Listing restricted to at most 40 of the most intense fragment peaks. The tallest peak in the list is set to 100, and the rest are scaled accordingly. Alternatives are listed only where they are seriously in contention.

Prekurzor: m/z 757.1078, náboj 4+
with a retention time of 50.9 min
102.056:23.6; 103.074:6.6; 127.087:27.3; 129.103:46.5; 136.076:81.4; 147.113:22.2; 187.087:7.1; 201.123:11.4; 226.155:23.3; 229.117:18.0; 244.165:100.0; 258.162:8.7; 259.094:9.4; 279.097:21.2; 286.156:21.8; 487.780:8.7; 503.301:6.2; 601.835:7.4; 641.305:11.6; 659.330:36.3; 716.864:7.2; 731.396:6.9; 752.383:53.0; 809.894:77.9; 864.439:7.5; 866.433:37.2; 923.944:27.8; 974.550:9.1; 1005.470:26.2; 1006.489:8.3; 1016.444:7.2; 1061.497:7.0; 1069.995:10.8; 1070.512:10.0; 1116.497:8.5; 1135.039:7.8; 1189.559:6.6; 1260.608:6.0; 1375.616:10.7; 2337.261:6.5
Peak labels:
mz,ion
147.113,y1
244.165,y2
503.301,y4
974.550,y8
487.780,y8++
601.835,y10++
716.864,y12++
752.383,y13++
809.894,y14++
866.433,y15++
923.944,y16++
1005.470,y17++
1069.995,y18++
286.156,b2
129.103,y1-H2O
226.155,y2-H2O
1061.497,y18-NH3++
641.305,b6-H2O
258.162,a2
201.123,VE-CO internal
229.117,VE internal
259.094,EE internal
279.097,YD internal
102.056,immonium E
136.076,immonium Y
Candidate peptides: {"VWTSGQVEEYDLDADDIN[Deamidated]SRVEMKPK": 0.98}
PTMs: deamidation on N18; Chemical formula: C130H201N33O48S; Calculated monoisotopic mass: 3024.4022 Da; Precursor error: -0.1 ppm; Explained intensity: 81%; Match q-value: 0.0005; Protein's organism: Homo sapiens; Neutral mass: 3024.402 Da

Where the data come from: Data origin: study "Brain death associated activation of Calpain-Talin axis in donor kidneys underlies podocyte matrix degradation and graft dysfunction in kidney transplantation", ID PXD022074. Taxonomy: Homo sapiens. The sample: run type: fraction series; material: kidney cortex biopsy, pooled; fraction: gel slice 19. Enzymatic digestion was performed using trypsin. Acquisition was done on Q Exactive HF.